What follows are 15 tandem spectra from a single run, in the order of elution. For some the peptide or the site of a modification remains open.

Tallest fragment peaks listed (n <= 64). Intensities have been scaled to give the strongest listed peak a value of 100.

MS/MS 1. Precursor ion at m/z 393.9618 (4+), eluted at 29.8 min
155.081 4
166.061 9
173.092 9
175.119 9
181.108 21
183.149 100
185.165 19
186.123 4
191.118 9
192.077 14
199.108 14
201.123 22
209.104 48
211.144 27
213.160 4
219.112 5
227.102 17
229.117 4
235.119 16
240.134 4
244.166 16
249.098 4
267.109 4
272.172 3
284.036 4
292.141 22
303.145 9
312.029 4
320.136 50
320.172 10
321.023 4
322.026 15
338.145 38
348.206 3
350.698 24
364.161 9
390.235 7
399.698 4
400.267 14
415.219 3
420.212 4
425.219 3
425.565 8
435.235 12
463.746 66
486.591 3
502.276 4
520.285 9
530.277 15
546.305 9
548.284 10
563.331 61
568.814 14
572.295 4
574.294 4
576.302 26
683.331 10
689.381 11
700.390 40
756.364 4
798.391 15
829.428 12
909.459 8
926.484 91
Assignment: VEAHPIPEHYRPK, probability 99%
Fragment assignments:
155.081 4 n/a
166.061 9 n/a
173.092 9 n/a
175.119 9 n/a
181.108 21 n/a
183.149 100 n/a
185.165 19 n/a
186.123 4 n/a
191.118 9 n/a
192.077 14 n/a
199.108 14 n/a
201.123 22 a2
209.104 48 n/a
211.144 27 n/a
213.160 4 n/a
219.112 5 b4++
227.102 17 n/a
229.117 4 b2
235.119 16 n/a
240.134 4 n/a
244.166 16 y2
249.098 4 n/a
267.109 4 n/a
272.172 3 n/a
284.036 4 n/a
292.141 22 n/a
303.145 9 n/a
312.029 4 n/a
320.136 50 int(EAH-H2O)
320.172 10 n/a
321.023 4 n/a
322.026 15 n/a
338.145 38 int(EAH)
348.206 3 int(HPI)
350.698 24 y5++
364.161 9 int(PEH)
390.235 7 n/a
399.698 4 n/a
400.267 14 y3
415.219 3 y6++
420.212 4 n/a
425.219 3 n/a
425.565 8 n/a
435.235 12 n/a
463.746 66 y7++
486.591 3 n/a
502.276 4 n/a
520.285 9 y8++
530.277 15 n/a
546.305 9 y4-NH3
548.284 10 n/a
563.331 61 y4
568.814 14 y9++
572.295 4 n/a
574.294 4 int(PIPEH)
576.302 26 n/a
683.331 10 int(PEHYR)
689.381 11 n/a
700.390 40 y5
756.364 4 n/a
798.391 15 n/a
829.428 12 y6
909.459 8 y7-NH3
926.484 91 y7

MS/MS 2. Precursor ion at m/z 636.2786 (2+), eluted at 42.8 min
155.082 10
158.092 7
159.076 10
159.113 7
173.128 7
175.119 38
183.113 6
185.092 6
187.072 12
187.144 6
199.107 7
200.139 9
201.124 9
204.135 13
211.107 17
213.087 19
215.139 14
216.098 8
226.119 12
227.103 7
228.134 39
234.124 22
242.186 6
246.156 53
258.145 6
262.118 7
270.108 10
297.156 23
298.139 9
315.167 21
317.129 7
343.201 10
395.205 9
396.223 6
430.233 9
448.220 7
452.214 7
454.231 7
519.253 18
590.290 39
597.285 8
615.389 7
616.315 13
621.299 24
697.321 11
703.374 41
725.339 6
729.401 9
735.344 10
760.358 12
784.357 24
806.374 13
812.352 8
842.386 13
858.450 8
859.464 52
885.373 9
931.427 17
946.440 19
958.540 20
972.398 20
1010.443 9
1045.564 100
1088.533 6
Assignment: GELSC(cam)QMYQR, probability 85%
Fragment assignments:
155.082 10 n/a
158.092 7 y1-NH3
159.076 10 a2
159.113 7 n/a
173.128 7 n/a
175.119 38 y1
183.113 6 n/a
185.092 6 n/a
187.072 12 b2
187.144 6 n/a
199.107 7 n/a
200.139 9 n/a
201.124 9 n/a
204.135 13 n/a
211.107 17 n/a
213.087 19 n/a
215.139 14 n/a
216.098 8 n/a
226.119 12 n/a
227.103 7 n/a
228.134 39 n/a
234.124 22 n/a
242.186 6 n/a
246.156 53 n/a
258.145 6 n/a
262.118 7 n/a
270.108 10 n/a
297.156 23 n/a
298.139 9 n/a
315.167 21 n/a
317.129 7 n/a
343.201 10 n/a
395.205 9 n/a
396.223 6 n/a
430.233 9 n/a
448.220 7 n/a
452.214 7 n/a
454.231 7 n/a
519.253 18 n/a
590.290 39 n/a
597.285 8 y4
615.389 7 n/a
616.315 13 n/a
621.299 24 n/a
697.321 11 n/a
703.374 41 n/a
725.339 6 y5
729.401 9 n/a
735.344 10 n/a
760.358 12 n/a
784.357 24 n/a
806.374 13 n/a
812.352 8 n/a
842.386 13 n/a
858.450 8 n/a
859.464 52 n/a
885.373 9 y6
931.427 17 n/a
946.440 19 n/a
958.540 20 n/a
972.398 20 y7
1010.443 9 n/a
1045.564 100 n/a
1088.533 6 n/a

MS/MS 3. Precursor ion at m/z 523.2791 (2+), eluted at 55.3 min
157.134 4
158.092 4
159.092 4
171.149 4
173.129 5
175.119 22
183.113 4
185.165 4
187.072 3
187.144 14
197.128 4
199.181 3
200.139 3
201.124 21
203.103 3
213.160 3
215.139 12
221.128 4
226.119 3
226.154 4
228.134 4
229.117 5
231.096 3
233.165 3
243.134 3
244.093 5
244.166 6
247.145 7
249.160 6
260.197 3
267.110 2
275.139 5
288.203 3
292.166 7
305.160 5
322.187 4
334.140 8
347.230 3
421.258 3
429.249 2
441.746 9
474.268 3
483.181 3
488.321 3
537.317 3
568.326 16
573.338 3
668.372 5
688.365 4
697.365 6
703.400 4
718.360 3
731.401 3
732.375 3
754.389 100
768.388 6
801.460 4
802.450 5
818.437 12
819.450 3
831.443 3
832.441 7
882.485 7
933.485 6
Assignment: YKGEFVFR, probability 99%
Fragment assignments:
157.134 4 n/a
158.092 4 y1-NH3
159.092 4 n/a
171.149 4 n/a
173.129 5 n/a
175.119 22 y1
183.113 4 n/a
185.165 4 n/a
187.072 3 int(GE)
187.144 14 n/a
197.128 4 n/a
199.181 3 n/a
200.139 3 n/a
201.124 21 n/a
203.103 3 n/a
213.160 3 n/a
215.139 12 n/a
221.128 4 n/a
226.119 3 n/a
226.154 4 n/a
228.134 4 n/a
229.117 5 n/a
231.096 3 n/a
233.165 3 n/a
243.134 3 n/a
244.093 5 n/a
244.166 6 n/a
247.145 7 int(FV)
249.160 6 n/a
260.197 3 n/a
267.110 2 n/a
275.139 5 b2-NH3
288.203 3 n/a
292.166 7 b2
305.160 5 y2-NH3
322.187 4 y2
334.140 8 int(GEF)
347.230 3 n/a
421.258 3 y3
429.249 2 n/a
441.746 9 y7++
474.268 3 n/a
483.181 3 n/a
488.321 3 n/a
537.317 3 n/a
568.326 16 y4
573.338 3 n/a
668.372 5 n/a
688.365 4 n/a
697.365 6 y5
703.400 4 n/a
718.360 3 n/a
731.401 3 n/a
732.375 3 n/a
754.389 100 y6
768.388 6 n/a
801.460 4 n/a
802.450 5 n/a
818.437 12 n/a
819.450 3 n/a
831.443 3 n/a
832.441 7 n/a
882.485 7 y7
933.485 6 n/a

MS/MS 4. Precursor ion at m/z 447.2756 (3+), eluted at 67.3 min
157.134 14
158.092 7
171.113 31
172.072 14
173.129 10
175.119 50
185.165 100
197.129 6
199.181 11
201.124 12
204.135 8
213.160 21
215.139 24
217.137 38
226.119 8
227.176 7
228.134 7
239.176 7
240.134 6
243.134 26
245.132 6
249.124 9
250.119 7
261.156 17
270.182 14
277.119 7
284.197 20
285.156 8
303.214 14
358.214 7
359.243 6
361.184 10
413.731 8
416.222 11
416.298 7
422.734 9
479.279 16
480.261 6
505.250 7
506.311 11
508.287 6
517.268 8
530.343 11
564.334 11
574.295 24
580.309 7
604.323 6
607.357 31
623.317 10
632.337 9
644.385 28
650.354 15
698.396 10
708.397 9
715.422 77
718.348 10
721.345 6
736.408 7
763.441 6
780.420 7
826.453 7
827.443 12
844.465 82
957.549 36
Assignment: VIGLLEANNIKR, probability 99%
Fragment assignments:
157.134 14 n/a
158.092 7 y1-NH3
171.113 31 int(IG)
172.072 14 n/a
173.129 10 n/a
175.119 50 y1
185.165 100 a2
197.129 6 n/a
199.181 11 int(LL-CO)
201.124 12 n/a
204.135 8 n/a
213.160 21 b2
215.139 24 int(LE-CO)
217.137 38 n/a
226.119 8 n/a
227.176 7 int(LL)
228.134 7 int(NI)
239.176 7 n/a
240.134 6 n/a
243.134 26 int(LE)
245.132 6 n/a
249.124 9 n/a
250.119 7 n/a
261.156 17 n/a
270.182 14 b3
277.119 7 n/a
284.197 20 int(IGL)
285.156 8 n/a
303.214 14 y2
358.214 7 y6++
359.243 6 n/a
361.184 10 n/a
413.731 8 y7-H2O++
416.222 11 n/a
416.298 7 y3
422.734 9 y7++
479.279 16 y8++
480.261 6 n/a
505.250 7 n/a
506.311 11 n/a
508.287 6 n/a
517.268 8 n/a
530.343 11 y4
564.334 11 y10++
574.295 24 n/a
580.309 7 n/a
604.323 6 n/a
607.357 31 n/a
623.317 10 n/a
632.337 9 n/a
644.385 28 y5
650.354 15 n/a
698.396 10 y6-NH3
708.397 9 n/a
715.422 77 y6
718.348 10 n/a
721.345 6 n/a
736.408 7 n/a
763.441 6 n/a
780.420 7 n/a
826.453 7 y7-H2O
827.443 12 y7-NH3
844.465 82 y7
957.549 36 y8

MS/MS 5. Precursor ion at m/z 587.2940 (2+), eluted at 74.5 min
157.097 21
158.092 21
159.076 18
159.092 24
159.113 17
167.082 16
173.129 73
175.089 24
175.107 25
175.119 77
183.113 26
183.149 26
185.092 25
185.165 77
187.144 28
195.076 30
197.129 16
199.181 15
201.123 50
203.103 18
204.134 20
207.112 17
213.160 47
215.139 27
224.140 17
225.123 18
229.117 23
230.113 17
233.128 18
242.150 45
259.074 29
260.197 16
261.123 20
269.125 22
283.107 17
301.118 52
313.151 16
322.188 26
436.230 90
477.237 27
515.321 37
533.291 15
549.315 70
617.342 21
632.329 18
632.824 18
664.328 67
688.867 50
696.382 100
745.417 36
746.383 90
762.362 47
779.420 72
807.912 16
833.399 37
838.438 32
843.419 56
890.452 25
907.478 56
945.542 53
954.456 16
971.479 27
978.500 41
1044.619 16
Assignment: no peptide assigned

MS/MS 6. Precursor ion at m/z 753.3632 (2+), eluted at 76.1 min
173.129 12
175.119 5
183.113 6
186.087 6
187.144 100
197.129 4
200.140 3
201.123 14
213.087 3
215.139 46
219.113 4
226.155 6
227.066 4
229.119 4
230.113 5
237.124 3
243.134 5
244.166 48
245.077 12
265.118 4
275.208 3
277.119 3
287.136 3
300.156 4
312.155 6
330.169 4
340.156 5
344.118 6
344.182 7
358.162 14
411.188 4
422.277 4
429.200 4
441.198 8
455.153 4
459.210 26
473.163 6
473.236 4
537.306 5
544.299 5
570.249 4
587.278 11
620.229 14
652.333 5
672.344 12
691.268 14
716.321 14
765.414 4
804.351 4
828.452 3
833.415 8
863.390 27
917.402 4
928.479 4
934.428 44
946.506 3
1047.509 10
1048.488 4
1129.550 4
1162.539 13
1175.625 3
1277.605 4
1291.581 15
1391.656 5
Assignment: TLEDLAASC(cam)EIAGR, probability 70%
Fragment assignments:
173.129 12 n/a
175.119 5 y1
183.113 6 n/a
186.087 6 n/a
187.144 100 a2
197.129 4 b2-H2O
200.140 3 n/a
201.123 14 n/a
213.087 3 n/a
215.139 46 b2
219.113 4 n/a
226.155 6 n/a
227.066 4 n/a
229.119 4 n/a
230.113 5 int(AAS)
237.124 3 n/a
243.134 5 int(LE)
244.166 48 n/a
245.077 12 n/a
265.118 4 n/a
275.208 3 n/a
277.119 3 n/a
287.136 3 n/a
300.156 4 n/a
312.155 6 n/a
330.169 4 n/a
340.156 5 n/a
344.118 6 n/a
344.182 7 b3
358.162 14 n/a
411.188 4 n/a
422.277 4 n/a
429.200 4 n/a
441.198 8 b4-H2O
455.153 4 n/a
459.210 26 b4
473.163 6 n/a
473.236 4 n/a
537.306 5 n/a
544.299 5 n/a
570.249 4 n/a
587.278 11 n/a
620.229 14 n/a
652.333 5 n/a
672.344 12 n/a
691.268 14 n/a
716.321 14 n/a
765.414 4 n/a
804.351 4 n/a
828.452 3 n/a
833.415 8 n/a
863.390 27 y8
917.402 4 y9-NH3
928.479 4 n/a
934.428 44 y9
946.506 3 n/a
1047.509 10 y10
1048.488 4 n/a
1129.550 4 n/a
1162.539 13 y11
1175.625 3 n/a
1277.605 4 n/a
1291.581 15 y12
1391.656 5 n/a

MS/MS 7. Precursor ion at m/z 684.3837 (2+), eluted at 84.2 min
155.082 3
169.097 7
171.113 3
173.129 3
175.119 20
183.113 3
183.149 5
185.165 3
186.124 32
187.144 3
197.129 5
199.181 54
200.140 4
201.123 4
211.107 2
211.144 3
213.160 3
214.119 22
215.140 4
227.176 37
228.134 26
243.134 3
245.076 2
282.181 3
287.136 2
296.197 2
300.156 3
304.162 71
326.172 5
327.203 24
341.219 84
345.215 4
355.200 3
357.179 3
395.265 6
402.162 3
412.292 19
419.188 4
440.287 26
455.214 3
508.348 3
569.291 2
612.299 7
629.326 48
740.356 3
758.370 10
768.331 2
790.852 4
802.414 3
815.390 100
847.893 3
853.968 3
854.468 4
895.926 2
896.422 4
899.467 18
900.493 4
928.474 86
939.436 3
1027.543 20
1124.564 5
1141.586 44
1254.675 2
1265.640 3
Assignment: no reliable match

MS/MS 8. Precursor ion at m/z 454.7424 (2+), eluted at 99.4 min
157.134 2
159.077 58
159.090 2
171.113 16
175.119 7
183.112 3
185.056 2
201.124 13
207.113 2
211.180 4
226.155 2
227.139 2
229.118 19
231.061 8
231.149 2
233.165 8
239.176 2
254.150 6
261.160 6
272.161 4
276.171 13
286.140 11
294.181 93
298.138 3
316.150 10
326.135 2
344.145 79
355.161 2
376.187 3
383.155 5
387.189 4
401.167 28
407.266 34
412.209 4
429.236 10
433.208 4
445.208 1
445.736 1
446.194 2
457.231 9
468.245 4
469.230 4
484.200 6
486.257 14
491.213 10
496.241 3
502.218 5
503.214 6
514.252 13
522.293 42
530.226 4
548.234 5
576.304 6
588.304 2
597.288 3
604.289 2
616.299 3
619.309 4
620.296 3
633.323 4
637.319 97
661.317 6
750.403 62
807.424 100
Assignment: TGLDDLFK, probability 99%
Fragment assignments:
157.134 2 n/a
159.077 58 b2
159.090 2 n/a
171.113 16 int(GL)
175.119 7 n/a
183.112 3 n/a
185.056 2 n/a
201.124 13 int(LD-CO)
207.113 2 n/a
211.180 4 n/a
226.155 2 n/a
227.139 2 n/a
229.118 19 int(LD)
231.061 8 int(DD)
231.149 2 n/a
233.165 8 int(LF-CO)
239.176 2 n/a
254.150 6 b3-H2O
261.160 6 int(LF)
272.161 4 b3
276.171 13 y2-H2O
286.140 11 int(GLD)
294.181 93 y2
298.138 3 n/a
316.150 10 n/a
326.135 2 n/a
344.145 79 int(LDD)
355.161 2 n/a
376.187 3 int(DLF)
383.155 5 n/a
387.189 4 b4
401.167 28 int(GLDD)
407.266 34 y3
412.209 4 n/a
429.236 10 n/a
433.208 4 n/a
445.208 1 n/a
445.736 1 precursor-H2O++
446.194 2 n/a
457.231 9 int(LDDL)
468.245 4 n/a
469.230 4 n/a
484.200 6 b5-H2O
486.257 14 n/a
491.213 10 int(DDLF)
496.241 3 n/a
502.218 5 b5
503.214 6 n/a
514.252 13 n/a
522.293 42 y4
530.226 4 n/a
548.234 5 n/a
576.304 6 n/a
588.304 2 n/a
597.288 3 b6-H2O
604.289 2 n/a
616.299 3 n/a
619.309 4 y5-H2O
620.296 3 y5-NH3
633.323 4 n/a
637.319 97 y5
661.317 6 n/a
750.403 62 y6
807.424 100 y7

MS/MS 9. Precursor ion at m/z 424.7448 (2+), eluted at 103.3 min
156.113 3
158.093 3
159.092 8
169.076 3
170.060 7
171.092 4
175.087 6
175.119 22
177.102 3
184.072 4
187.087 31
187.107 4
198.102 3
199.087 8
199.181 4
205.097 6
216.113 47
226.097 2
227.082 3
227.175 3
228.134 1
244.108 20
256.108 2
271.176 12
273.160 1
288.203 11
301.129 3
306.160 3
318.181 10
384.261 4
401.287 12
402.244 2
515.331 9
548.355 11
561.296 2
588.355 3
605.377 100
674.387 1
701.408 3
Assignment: none found

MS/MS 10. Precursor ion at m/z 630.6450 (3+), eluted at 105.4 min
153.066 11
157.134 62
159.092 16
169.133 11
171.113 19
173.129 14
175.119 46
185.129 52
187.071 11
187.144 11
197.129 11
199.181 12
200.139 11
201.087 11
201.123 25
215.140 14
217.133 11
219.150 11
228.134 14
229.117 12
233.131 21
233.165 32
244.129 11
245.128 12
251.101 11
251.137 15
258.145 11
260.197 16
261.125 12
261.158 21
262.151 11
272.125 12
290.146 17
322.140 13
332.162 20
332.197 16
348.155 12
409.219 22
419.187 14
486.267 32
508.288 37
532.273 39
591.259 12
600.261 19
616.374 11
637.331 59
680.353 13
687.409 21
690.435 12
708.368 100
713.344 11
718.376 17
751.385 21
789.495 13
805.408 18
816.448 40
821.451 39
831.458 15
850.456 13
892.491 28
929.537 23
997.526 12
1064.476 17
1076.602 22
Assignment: no peptide assigned

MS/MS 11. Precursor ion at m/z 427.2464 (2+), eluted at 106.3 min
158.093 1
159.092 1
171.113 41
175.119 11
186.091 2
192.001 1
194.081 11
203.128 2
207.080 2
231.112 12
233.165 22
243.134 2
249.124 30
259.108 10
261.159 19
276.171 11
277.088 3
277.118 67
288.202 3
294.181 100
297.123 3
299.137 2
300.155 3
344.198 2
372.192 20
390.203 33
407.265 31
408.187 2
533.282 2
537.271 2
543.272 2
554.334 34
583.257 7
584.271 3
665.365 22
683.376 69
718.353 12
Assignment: GIEFLFK, probability 65%
Fragment assignments:
158.093 1 n/a
159.092 1 n/a
171.113 41 b2
175.119 11 n/a
186.091 2 n/a
192.001 1 n/a
194.081 11 n/a
203.128 2 n/a
207.080 2 n/a
231.112 12 n/a
233.165 22 int(FL-CO)
243.134 2 int(IE)
249.124 30 int(EF-CO)
259.108 10 int(EF-H2O)
261.159 19 int(FL)
276.171 11 y2-H2O
277.088 3 n/a
277.118 67 int(EF)
288.202 3 n/a
294.181 100 y2
297.123 3 n/a
299.137 2 n/a
300.155 3 b3
344.198 2 n/a
372.192 20 int(IEF-H2O)
390.203 33 int(IEF)
407.265 31 y3
408.187 2 n/a
533.282 2 n/a
537.271 2 int(EFLF)
543.272 2 n/a
554.334 34 y4
583.257 7 n/a
584.271 3 n/a
665.365 22 y5-H2O
683.376 69 y5
718.353 12 n/a

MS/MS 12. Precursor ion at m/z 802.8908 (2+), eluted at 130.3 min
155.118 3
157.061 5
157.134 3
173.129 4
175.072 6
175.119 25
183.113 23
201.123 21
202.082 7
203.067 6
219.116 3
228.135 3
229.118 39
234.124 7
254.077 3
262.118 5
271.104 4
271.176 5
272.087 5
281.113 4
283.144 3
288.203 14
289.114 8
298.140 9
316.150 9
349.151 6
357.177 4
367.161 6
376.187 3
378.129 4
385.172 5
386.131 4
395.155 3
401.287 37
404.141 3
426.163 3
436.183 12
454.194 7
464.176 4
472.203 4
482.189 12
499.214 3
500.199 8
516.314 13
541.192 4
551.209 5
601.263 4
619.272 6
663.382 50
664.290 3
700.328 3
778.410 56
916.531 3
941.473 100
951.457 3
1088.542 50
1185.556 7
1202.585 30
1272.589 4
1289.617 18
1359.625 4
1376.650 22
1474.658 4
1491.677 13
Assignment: no confident match

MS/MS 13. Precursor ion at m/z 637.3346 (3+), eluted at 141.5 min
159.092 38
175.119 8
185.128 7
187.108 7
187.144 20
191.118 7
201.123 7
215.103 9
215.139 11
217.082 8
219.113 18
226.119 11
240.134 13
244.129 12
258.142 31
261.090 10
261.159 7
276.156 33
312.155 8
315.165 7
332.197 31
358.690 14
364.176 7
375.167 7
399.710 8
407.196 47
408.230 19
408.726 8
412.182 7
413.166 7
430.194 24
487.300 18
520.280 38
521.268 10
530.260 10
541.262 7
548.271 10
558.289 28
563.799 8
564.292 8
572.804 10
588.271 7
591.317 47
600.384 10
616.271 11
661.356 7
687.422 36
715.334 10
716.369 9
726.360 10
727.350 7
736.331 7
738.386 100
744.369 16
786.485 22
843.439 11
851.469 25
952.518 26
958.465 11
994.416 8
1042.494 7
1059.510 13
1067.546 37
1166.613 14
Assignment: KGEDKWVDTIFALMEK, probability 99%
Fragment assignments:
159.092 38 imm W
175.119 8 n/a
185.128 7 int(AL)
187.108 7 int(VD-CO)
187.144 20 int(TI-CO)
191.118 7 int(FA-CO)
201.123 7 n/a
215.103 9 int(VD)
215.139 11 int(TI)
217.082 8 int(DT)
219.113 18 int(FA)
226.119 11 n/a
240.134 13 n/a
244.129 12 int(DK)
258.142 31 y2-H2O
261.090 10 int(ME)
261.159 7 int(IF)
276.156 33 y2
312.155 8 n/a
315.165 7 b3
332.197 31 int(IFA)
358.690 14 n/a
364.176 7 b6-NH3++
375.167 7 n/a
399.710 8 n/a
407.196 47 y3
408.230 19 n/a
408.726 8 n/a
412.182 7 b4-H2O
413.166 7 b4-NH3
430.194 24 b4
487.300 18 n/a
520.280 38 y4
521.268 10 n/a
530.260 10 b9++
541.262 7 b5-NH3
548.271 10 n/a
558.289 28 b5
563.799 8 n/a
564.292 8 n/a
572.804 10 n/a
588.271 7 n/a
591.317 47 y5
600.384 10 n/a
616.271 11 n/a
661.356 7 n/a
687.422 36 n/a
715.334 10 n/a
716.369 9 a6
726.360 10 b6-H2O
727.350 7 n/a
736.331 7 n/a
738.386 100 y6
744.369 16 b6
786.485 22 n/a
843.439 11 b7
851.469 25 y7
952.518 26 y8
958.465 11 b8
994.416 8 n/a
1042.494 7 b9-NH3
1059.510 13 b9
1067.546 37 y9
1166.613 14 y10

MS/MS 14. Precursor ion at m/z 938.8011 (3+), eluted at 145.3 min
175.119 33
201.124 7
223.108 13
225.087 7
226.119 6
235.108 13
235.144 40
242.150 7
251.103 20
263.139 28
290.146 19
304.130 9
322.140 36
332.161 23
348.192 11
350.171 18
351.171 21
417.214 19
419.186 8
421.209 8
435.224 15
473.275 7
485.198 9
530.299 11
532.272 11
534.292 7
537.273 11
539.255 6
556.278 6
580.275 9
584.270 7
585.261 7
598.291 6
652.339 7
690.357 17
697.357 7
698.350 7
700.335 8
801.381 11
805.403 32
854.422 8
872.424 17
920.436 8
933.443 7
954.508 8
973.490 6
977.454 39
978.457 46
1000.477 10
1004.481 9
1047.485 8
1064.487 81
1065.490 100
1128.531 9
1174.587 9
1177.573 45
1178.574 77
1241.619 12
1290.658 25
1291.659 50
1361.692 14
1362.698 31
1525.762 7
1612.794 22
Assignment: ESGLGESVISDGLETVLQQATYSVGM(ox)K, probability 90%
Fragment assignments:
175.119 33 n/a
201.124 7 n/a
223.108 13 n/a
225.087 7 n/a
226.119 6 n/a
235.108 13 n/a
235.144 40 n/a
242.150 7 n/a
251.103 20 n/a
263.139 28 n/a
290.146 19 n/a
304.130 9 n/a
322.140 36 n/a
332.161 23 n/a
348.192 11 n/a
350.171 18 n/a
351.171 21 y3
417.214 19 n/a
419.186 8 n/a
421.209 8 n/a
435.224 15 n/a
473.275 7 y5-CH4SO
485.198 9 n/a
530.299 11 n/a
532.272 11 n/a
534.292 7 n/a
537.273 11 y5
539.255 6 n/a
556.278 6 n/a
580.275 9 n/a
584.270 7 n/a
585.261 7 n/a
598.291 6 n/a
652.339 7 n/a
690.357 17 n/a
697.357 7 n/a
698.350 7 n/a
700.335 8 y6
801.381 11 y7
805.403 32 n/a
854.422 8 b9-H2O
872.424 17 b9
920.436 8 n/a
933.443 7 n/a
954.508 8 n/a
973.490 6 n/a
977.454 39 n/a
978.457 46 n/a
1000.477 10 y9
1004.481 9 n/a
1047.485 8 n/a
1064.487 81 n/a
1065.490 100 n/a
1128.531 9 y10
1174.587 9 n/a
1177.573 45 y22-NH3++
1178.574 77 n/a
1241.619 12 y11
1290.658 25 y25-H2O++
1291.659 50 n/a
1361.692 14 n/a
1362.698 31 n/a
1525.762 7 n/a
1612.794 22 n/a
Probably co-isolated: YVSYALLSGDSSVLEDR [z=2] - 175.119 = y1, 263.139 = b2, 290.146 = y2, 350.171 = b3, 419.186 = y3, 532.272 = y4, 584.270 = b5, 697.357 = b6, 805.403 = y7, 920.436 = y8, 977.454 = y9, 1064.487 = y10, 1361.692 = y13

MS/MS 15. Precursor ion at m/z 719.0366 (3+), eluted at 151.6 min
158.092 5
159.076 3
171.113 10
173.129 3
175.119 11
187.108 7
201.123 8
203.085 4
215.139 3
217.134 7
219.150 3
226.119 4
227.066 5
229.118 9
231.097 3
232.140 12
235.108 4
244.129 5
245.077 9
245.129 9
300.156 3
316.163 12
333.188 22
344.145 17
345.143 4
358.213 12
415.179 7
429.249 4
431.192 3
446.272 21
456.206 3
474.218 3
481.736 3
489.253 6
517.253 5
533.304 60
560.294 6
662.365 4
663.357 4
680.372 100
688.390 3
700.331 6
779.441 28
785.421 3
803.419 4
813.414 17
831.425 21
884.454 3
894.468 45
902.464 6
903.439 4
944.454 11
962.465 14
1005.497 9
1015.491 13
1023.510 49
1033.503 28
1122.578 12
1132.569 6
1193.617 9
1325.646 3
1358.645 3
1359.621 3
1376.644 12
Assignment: ETDKPFLMAVEDVFSITGR, probability 99%
Fragment assignments:
158.092 5 y1-NH3
159.076 3 int(TG)
171.113 10 int(AV)
173.129 3 int(SI-CO)
175.119 11 y1
187.108 7 n/a
201.123 8 int(SI)
203.085 4 int(MA)
215.139 3 int(IT)
217.134 7 int(PF-CO)
219.150 3 n/a
226.119 4 n/a
227.066 5 int(ED-H2O)
229.118 9 int(VE)
231.097 3 b2
232.140 12 y2
235.108 4 int(FS)
244.129 5 int(DK)
245.077 9 int(ED)
245.129 9 int(PF)
300.156 3 int(AVE)
316.163 12 y3-NH3
333.188 22 y3
344.145 17 int(VED)
345.143 4 n/a
358.213 12 int(PFL)
415.179 7 int(AVED)
429.249 4 y4-NH3
431.192 3 n/a
446.272 21 y4
456.206 3 b4-H2O
474.218 3 b4
481.736 3 b8++
489.253 6 int(PFLM)
517.253 5 b9++
533.304 60 y5
560.294 6 int(PFLMA)
662.365 4 y6-H2O
663.357 4 n/a
680.372 100 y6
688.390 3 n/a
700.331 6 b6-H2O
779.441 28 y7
785.421 3 n/a
803.419 4 n/a
813.414 17 b7-H2O
831.425 21 b7
884.454 3 n/a
894.468 45 y8
902.464 6 n/a
903.439 4 b16-NH3++
944.454 11 b8-H2O
962.465 14 b8
1005.497 9 y9-H2O
1015.491 13 b9-H2O
1023.510 49 y9
1033.503 28 b9
1122.578 12 y10
1132.569 6 b10
1193.617 9 y11
1325.646 3 n/a
1358.645 3 n/a
1359.621 3 b12-NH3
1376.644 12 b12

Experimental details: The enzyme used for digestion was trypsin. What were the spectra measured on? Q Exactive.